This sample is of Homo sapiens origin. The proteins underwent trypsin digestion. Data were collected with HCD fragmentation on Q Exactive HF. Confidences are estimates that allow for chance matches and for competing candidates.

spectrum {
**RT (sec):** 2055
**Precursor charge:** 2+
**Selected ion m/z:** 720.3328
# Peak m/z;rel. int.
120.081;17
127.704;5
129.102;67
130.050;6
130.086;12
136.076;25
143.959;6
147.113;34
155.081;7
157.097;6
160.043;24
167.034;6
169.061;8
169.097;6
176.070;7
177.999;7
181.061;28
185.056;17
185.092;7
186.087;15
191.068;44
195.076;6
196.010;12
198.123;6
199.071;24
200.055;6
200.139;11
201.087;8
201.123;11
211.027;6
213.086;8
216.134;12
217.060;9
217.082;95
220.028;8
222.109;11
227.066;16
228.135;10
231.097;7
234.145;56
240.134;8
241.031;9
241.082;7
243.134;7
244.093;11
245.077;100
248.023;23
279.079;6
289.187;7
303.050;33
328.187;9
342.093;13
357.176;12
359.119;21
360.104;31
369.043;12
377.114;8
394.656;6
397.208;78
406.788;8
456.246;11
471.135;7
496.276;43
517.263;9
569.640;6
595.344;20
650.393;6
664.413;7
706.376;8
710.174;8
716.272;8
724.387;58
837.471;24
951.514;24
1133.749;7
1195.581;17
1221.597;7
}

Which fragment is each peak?
147.11 (y1 +K), 234.15 (y2 +S), 397.21 (y3 +Y), 496.28 (y4 +V), 595.34 (y5 +V), 724.39 (y6 +E), 837.47 (y7 +I), 951.51 (y8 +N), 1195.58 (y10 +DE), 245.08 (b2 +DE), 360.10 (b3 +D), 716.27 (b6 +ENI), 129.10 (y1-H2O), 130.09 (y1-NH3), 216.13 (y2-H2O), 706.38 (y6-H2O), 227.07 (b2-H2O), 342.09 (b3-H2O), 471.14 (b4-H2O), 217.08 (a2), 200.14 (internal NI-CO), 228.14 (internal NI), 243.13 (internal IE), 244.09 (internal EN), 328.19 (internal EVV), 357.18 (internal ENI), 359.12 (internal DEN), 456.25 (internal NIEV), 136.08 (immonium Y)

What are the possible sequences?
DEDENIEVVYSK - 0.99

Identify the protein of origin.
Eukaryotic translation initiation factor 5 (EIF5, P55010), residues 396 to 407.